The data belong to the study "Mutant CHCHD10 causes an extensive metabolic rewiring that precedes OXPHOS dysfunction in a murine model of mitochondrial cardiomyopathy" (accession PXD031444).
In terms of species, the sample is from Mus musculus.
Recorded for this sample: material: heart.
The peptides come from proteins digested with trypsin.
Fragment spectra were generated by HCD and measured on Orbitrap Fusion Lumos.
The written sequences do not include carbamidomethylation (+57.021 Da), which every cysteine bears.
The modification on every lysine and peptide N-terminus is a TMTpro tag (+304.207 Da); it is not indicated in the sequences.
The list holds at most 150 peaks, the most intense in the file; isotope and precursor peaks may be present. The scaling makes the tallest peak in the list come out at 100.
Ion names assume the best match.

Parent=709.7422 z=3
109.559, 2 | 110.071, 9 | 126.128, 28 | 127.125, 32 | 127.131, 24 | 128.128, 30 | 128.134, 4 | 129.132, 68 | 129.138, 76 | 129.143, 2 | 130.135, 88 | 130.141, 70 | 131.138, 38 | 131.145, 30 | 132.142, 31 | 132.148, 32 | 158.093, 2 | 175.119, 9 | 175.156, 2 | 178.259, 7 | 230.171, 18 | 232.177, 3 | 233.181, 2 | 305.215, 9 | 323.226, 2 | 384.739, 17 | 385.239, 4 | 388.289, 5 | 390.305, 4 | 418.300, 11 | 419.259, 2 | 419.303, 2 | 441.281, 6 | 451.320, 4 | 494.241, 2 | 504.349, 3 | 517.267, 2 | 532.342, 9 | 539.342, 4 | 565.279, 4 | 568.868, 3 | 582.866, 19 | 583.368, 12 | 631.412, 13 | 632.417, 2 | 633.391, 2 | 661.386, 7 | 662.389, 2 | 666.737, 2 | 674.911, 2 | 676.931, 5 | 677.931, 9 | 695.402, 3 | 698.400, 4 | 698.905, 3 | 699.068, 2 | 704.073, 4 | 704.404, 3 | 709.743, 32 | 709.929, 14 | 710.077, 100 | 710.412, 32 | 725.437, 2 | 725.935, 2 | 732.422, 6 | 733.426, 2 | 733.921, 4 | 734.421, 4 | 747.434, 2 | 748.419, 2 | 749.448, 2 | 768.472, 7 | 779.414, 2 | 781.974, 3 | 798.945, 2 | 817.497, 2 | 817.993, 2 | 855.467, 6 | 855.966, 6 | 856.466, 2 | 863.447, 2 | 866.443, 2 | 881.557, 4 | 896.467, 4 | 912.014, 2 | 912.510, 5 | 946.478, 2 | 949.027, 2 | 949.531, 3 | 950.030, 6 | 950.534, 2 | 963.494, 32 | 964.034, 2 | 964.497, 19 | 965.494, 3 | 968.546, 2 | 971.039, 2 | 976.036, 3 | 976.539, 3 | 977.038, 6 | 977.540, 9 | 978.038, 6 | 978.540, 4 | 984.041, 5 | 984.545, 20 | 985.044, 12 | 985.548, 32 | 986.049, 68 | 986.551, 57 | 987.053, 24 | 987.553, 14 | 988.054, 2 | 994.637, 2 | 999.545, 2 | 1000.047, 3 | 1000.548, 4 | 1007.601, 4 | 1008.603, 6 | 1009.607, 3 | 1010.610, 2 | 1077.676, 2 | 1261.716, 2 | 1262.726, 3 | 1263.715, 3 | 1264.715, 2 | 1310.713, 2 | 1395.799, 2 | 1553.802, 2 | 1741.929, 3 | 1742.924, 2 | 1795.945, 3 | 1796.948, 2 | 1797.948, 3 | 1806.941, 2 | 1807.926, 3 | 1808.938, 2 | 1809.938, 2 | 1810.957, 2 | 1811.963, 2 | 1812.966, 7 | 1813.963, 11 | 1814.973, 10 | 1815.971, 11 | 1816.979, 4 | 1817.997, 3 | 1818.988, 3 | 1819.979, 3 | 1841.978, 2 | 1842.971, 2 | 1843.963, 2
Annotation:
175.119: y1
494.241: y4
565.279: y5
779.414: y7
866.443: y8
963.494: y9
1395.799: y10
698.400: y10(2+)
733.921: y11(2+)
855.467: y13(2+)
418.300: b1
532.342: b2
661.386: b3
732.422: b4
582.866: b5(2+)
674.911: b7(2+)
725.437: b8(2+)
781.974: b9(2+)
817.497: b10(2+)
158.093: y1-17
946.478: y9-17
968.546: b13-17(2+)
390.305: a1
504.349: a2
633.391: a3
704.073: precursor-17(3+)
709.743: precursor(3+)
747.434: NEAK internal
305.215: cleaved tag
126.128: reporter ion
127.125: reporter ion
127.131: reporter ion
128.128: reporter ion
128.134: reporter ion
129.132: reporter ion
129.138: reporter ion
129.143: reporter ion
130.135: reporter ion
130.141: reporter ion
131.138: reporter ion
131.145: reporter ion
132.142: reporter ion
132.148: reporter ion
419.303: b1 13C
583.368: b5(2+) 13C
662.389: b3 13C
698.905: y10(2+) 13C
704.404: precursor-17(3+) 13C
725.935: b8(2+) 13C
733.426: b4 13C
734.421: y11(2+) 13C
817.993: b10(2+) 13C
855.966: y13(2+) 13C
856.466: y13(2+) 13C2
964.497: y9 13C
965.494: y9 13C2
Top candidate: LNEAKPSTIATSMR (prob. 99%)
Modified residues: only the fixed ones
Elemental formula: C79[13C]14H161N21[15N]4O28S
Precursor error: +1.6 ppm
Share of listed intensity explained: 53%
Source protein: Eukaryotic translation initiation factor 6 (Eif6, O55135)
Protein positions: 224-237
Organism: Mus musculus
Neutral mass: 2126.205 Da
Order not fixed by the main ion series: T11-M13